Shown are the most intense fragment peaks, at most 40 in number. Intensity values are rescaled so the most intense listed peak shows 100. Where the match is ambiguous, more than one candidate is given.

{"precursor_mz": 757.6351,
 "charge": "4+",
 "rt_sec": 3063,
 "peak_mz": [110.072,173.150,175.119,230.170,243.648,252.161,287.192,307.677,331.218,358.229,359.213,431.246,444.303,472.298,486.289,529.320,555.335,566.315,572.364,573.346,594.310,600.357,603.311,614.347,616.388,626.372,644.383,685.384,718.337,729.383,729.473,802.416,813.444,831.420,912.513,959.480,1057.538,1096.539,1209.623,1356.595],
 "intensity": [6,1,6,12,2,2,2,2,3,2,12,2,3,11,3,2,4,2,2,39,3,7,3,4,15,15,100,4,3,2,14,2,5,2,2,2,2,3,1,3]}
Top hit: [TMT6plex]-QQQAQVQQQQHEQLHQIDEEVAR
Chance of being right: 90%
PTMs: a TMT 6/10/11-plex tag on the N-terminus | Error: -0.3 ppm | Intensity explained: 19% | Backbone bonds with an ion: 13 of 22 | Protein's organism: Drosophila melanogaster | Stretches of unproven order: Q7-Q13, E19-A22
Identified fragments:
175.119: y1
603.311: y5
718.337: y6
831.420: y7
959.480: y8
1096.539: y9
1209.623: y10
358.229: b1
486.289: b2
614.347: b3
685.384: b4
813.444: b5
912.513: b6
110.072: H immonium
230.170: whole tag

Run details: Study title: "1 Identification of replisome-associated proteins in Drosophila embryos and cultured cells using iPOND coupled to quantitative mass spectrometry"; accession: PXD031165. organism=Drosophila melanogaster. Recorded for this sample: extract: iPOND streptavidin pull-down of EdU-labelled nascent chromatin; multiplexed conditions: EdU pulse and thymidine chase replicates. Protease: trypsin. Note that fragmentation was by HCD.